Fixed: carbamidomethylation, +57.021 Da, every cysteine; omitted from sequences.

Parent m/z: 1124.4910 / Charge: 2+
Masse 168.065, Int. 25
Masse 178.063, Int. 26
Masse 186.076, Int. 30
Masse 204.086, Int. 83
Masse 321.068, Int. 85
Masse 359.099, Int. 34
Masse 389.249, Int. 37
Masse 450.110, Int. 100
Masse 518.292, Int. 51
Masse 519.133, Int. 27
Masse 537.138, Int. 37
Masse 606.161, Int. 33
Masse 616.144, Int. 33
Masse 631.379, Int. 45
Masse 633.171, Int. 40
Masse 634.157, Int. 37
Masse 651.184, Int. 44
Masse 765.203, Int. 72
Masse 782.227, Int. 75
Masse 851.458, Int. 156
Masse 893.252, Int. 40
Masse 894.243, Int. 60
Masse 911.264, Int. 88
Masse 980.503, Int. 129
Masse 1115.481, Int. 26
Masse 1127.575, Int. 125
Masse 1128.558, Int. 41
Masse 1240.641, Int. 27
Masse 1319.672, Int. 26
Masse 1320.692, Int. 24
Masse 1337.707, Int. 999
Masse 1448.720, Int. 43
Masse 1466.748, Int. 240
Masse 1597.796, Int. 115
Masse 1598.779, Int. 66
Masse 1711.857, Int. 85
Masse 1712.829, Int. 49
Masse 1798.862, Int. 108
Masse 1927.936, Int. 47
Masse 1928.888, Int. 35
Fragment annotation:
| m/z | ion |
|---|---|
| 389.249 | y3 |
| 518.292 | y4 |
| 631.379 | y5 |
| 851.458 | y7 |
| 980.503 | y8 |
| 1127.575 | y9 |
| 1240.641 | y10 |
| 1337.707 | y11 |
| 1466.748 | y12 |
| 1597.796 | y13 |
| 1711.857 | y14 |
| 1798.862 | y15 |
| 1927.936 | y16 |
| 321.068 | b2 |
| 450.110 | b3 |
| 537.138 | b4 |
| 651.184 | b5 |
| 782.227 | b6 |
| 911.264 | b7 |
| 1320.692 | y11-NH3 |
| 1448.720 | y12-H2O |
| 519.133 | b4-H2O |
| 633.171 | b5-H2O |
| 634.157 | b5-NH3 |
| 765.203 | b6-NH3 |
| 893.252 | b7-H2O |
| 894.243 | b7-NH3 |
| 1115.481 | precursor-H2O(2+) |
Leading candidate: CCESNMEPLFEGYIETLR - 99%
PTMs: only the fixed ones
Chemical formula: C95H146N24O33S3
Monoisotopic mass: 2246.9646 Da
Bond coverage: 13 of 17

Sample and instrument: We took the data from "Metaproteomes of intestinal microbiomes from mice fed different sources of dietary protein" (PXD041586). The sample: strain: C57BL/6J; material: feces; treatment: 20% casein protein diet. Digestion of the proteins employed trypsin. Precursors were fragmented using HCD; instrument: Q Exactive HF.